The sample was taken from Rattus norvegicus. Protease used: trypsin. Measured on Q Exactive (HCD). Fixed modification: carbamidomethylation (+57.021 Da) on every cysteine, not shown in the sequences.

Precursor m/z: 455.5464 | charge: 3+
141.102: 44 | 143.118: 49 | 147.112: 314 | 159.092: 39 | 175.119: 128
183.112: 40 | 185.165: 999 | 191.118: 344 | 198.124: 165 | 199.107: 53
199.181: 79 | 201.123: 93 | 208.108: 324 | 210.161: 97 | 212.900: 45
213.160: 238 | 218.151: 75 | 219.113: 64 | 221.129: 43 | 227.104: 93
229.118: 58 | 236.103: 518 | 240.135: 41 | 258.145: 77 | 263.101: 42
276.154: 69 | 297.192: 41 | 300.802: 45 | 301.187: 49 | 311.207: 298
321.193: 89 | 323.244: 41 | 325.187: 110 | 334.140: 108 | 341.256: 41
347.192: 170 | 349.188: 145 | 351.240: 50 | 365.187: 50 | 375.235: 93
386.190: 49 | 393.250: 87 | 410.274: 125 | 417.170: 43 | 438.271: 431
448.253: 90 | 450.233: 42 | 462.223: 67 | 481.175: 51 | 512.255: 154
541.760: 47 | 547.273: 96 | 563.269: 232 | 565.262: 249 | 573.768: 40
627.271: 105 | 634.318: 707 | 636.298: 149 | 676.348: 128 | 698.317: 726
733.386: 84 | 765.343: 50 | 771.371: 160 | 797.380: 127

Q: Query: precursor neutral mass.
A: It comes to 1363.617 Da, via (m/z − 1.00728) × 3.

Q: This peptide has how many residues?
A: The peptide has 12 residues.

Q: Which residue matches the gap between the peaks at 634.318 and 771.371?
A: Subtraction gives 137.053, which matches the residue mass of histidine (H) (137.059).

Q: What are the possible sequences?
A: {"AFDLM(ox)HSGN(deam)SIR": "probable"}

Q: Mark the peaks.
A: 175.119 = y1 | 191.118 = a2 | 219.113 = b2 | 334.140 = b3 | 375.235 = y3 | 386.190 = y7++ | 547.273 = y5 | 565.262 = y10-NH3++ | 573.768 = y10++ | 634.318 = y6 | 771.371 = y7

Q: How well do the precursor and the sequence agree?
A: m/z calculated: 455.5470. Resulting error: -1.2 ppm.

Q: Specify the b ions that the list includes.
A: b2 and b3.

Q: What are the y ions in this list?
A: y1, y3, y5, y6, y7 and y10.